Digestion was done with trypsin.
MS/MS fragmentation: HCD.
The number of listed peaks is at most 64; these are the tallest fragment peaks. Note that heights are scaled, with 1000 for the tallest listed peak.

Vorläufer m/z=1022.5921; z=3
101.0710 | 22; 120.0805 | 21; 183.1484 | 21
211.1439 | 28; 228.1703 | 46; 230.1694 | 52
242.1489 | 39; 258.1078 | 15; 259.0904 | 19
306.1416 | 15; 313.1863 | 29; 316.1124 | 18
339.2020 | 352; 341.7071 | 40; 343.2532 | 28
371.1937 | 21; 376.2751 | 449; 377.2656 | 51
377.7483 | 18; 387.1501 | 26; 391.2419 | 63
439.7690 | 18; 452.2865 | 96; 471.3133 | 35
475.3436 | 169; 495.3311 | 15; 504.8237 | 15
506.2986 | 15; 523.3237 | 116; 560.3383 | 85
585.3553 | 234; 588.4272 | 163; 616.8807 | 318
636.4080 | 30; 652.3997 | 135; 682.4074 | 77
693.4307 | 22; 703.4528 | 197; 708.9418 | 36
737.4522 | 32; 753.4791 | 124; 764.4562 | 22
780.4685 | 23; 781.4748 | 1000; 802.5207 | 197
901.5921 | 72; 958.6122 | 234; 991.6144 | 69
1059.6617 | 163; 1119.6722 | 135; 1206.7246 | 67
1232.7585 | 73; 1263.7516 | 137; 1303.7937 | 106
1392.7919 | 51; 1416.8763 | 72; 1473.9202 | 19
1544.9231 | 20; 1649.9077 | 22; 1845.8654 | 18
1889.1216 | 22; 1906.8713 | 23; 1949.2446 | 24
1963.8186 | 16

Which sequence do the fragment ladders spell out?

Given a precursor m/z of 1022.5921 and a charge of 3+, the neutral mass equals 3064.754 Da.

y series, reading in from the C-terminus, initial value water plus a proton (19.018):
y1 376.2751: +357.2573 = K(+229.16)
y2 475.3436: +99.0685 = V
y3 588.4272: +113.0836 = L/I
y4 703.4528: +115.0256 = D
y5 802.5207: +99.0679 = V
y6 901.5921: +99.0714 = V
y7 958.6122: +57.0201 = G
y8 1059.6617: +101.0495 = T
y9 1206.7246: +147.0629 = F
y10 1263.7516: +57.0270 = G
y11 1392.7919: +129.0403 = E
y ion 1649.9077: +257.1158 = tentatively A + W, or E + Q, order unknown
Gap from the last y ion to MH+: 1415.85 = an unresolved gap

From the N-terminus, the b series, with one proton (1.007) as its origin:
b1 343.2532: +342.2459 = L/I with the terminal +229.16
b ion 471.3133: +128.0601 = tentatively Q, or A + G, order unknown
b ion 585.3553: +114.0420 = N
b ion 682.4074: +97.0521 = P
b ion 781.4748: +99.0674 = V
b ion 991.6144: +210.1396 = tentatively L/I + P, order unknown
b ion 1119.6722: +128.0578 = Q
b ion 1232.7585: +113.0863 = L/I
b ion 1303.7937: +71.0352 = A
b ion 1416.8763: +113.0826 = L/I
b ion 1544.9231: +128.0468 = tentatively Q, or A + G, order unknown

Between the cleavages of b 1544.9231 and y 1392.7919, by the precursor mass: 129.05 = E

Reading, N- to C-terminus: (+229.16)-L[128.0601 Da]NPV[210.1396 Da]QLAL[128.0468 Da]EEGFTGVVDLVK(+229.16) (unresolved stretches are given as masses). L stands for leucine or isoleucine, which have the same mass.

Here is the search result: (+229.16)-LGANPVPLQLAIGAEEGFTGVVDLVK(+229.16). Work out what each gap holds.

128.0601 = GA (calculated 128.059)
210.1396 = PL (calculated 210.137)
128.0468 = GA (calculated 128.059)
Calculated mass 3064.758 Da; observed 3064.754 Da.

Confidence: strong, 90%
Assignments: 376.2751 (y1); 475.3436 (y2); 588.4272 (y3); 703.4528 (y4); 802.5207 (y5); 901.5921 (y6); 958.6122 (y7); 1059.6617 (y8); 1206.7246 (y9); 1263.7516 (y10); 1392.7919 (y11); 1649.9077 (y14); 343.2532 (b1); 471.3133 (b3); 585.3553 (b4); 682.4074 (b5); 781.4748 (b6); 991.6144 (b8); 1119.6722 (b9); 1232.7585 (b10); 1303.7937 (b11); 1416.8763 (b12); 1544.9231 (b14); 764.4562 (b6-17); 753.4791 (a6); 183.1484 (int PL-28); 211.1439 (int PL); 242.1489 (int LQ); 258.1078 (int GAE); 259.0904 (int EE); 313.1863 (int QLA); 316.1124 (int EEG); 339.2020 (int PLQ); 371.1937 (int IGAE); 387.1501 (int GAEE); 452.2865 (int PLQL); 523.3237 (int PLQLA); 636.4080 (int PLQLAI); 101.0710 (imm(Q)); 120.0805 (imm(F)); 230.1694 (cleaved tag)